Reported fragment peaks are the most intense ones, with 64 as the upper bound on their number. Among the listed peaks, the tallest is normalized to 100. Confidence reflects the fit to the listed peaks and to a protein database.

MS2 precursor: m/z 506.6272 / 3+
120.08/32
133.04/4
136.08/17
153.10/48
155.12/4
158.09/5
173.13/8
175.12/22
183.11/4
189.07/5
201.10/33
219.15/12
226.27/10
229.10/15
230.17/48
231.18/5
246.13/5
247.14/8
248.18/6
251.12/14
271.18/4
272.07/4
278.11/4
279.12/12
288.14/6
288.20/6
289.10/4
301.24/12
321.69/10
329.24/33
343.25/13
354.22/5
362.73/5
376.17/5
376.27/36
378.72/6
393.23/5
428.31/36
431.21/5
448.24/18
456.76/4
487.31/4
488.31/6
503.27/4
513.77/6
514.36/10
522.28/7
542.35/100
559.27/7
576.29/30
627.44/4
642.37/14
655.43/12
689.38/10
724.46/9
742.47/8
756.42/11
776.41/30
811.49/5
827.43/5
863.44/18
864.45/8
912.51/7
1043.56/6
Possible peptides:
1. [+229.1629]-VVNISSLQC[+57.0215]LR (near certain)
Modifications: a TMT 6/10/11-plex tag on the N-terminus and carbamidomethylation on C9; Chemical formula: C62[13C]4H117N18[15N]O19S; Precursor error: -0.0 ppm; Taxon: Homo sapiens; Precursor neutral mass: 1516.860 Da; Order not fixed by the main ion series: none
Explained peaks: 133.04 is imm(C(cam)), 158.09 is y1-NH3, 175.12 is y1, 230.17 is intact tag, 271.18 is y2-NH3, 288.20 is y2, 289.10 is internal QC[+57.0215], 301.24 is a1, 329.24 is b1, 428.31 is b2, 431.21 is y3-NH3, 448.24 is y3, 514.36 is a3, 542.35 is b3, 559.27 is y4-NH3, 576.29 is y4, 627.44 is a4, 655.43 is b4, 689.38 is y5, 724.46 is b5-H2O, 742.47 is b5, 776.41 is y6, 811.49 is b6-H2O, 863.44 is y7

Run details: The material is from Homo sapiens. Sample details: strain: SaOS-2; material: osteosarcoma cells; tmt mix: MST4 overexpression and empty vector control, three replicates each. The peptides result from digestion with trypsin. Instrument and fragmentation method: Orbitrap Fusion, HCD.